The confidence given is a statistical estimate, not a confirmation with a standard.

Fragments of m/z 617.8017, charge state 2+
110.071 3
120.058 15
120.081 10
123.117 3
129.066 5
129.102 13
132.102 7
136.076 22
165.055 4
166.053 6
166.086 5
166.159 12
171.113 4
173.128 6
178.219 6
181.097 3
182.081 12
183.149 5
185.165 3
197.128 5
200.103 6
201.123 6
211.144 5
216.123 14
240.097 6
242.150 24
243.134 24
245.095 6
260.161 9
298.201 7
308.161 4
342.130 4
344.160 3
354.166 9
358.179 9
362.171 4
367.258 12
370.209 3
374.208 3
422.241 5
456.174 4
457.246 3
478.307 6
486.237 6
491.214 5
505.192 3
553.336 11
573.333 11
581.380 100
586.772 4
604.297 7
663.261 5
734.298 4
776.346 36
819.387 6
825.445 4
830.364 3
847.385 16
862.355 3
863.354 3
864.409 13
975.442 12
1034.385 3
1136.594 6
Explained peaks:
y1 132.102
imm. Y 136.076
a2 183.149
b2 211.144
y2-H2O 242.150
y2-NH3 243.134
y2 260.161
int. PYT-H2O 344.160
int. PYT 362.171
y3-H2O 370.209
b3 374.208
b4-H2O 457.246
int. PYTE 491.214
b5 604.297
int. PYTEGD 663.261
b7 776.346
a8 819.387
b8 847.385
b9 975.442
Assignment: LPYTEGDAQQL 99%
Elemental formula: C54H83N13O20; Mass error: +0.9 ppm; Intensity explained: 34%; Cleavages seen: 7 of 10; Organism: Homo sapiens; Residues the ladder does not order: L1-P2, T4-E5, G6-D7

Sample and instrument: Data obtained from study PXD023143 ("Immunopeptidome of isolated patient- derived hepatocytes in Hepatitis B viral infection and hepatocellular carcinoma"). Sample from Homo sapiens. Sample conditions: extract: HLA-I bound peptides (immunoprecipitation). The peptides were not produced by a protease digestion step. Instrument: Orbitrap Fusion Lumos; fragmentation: HCD.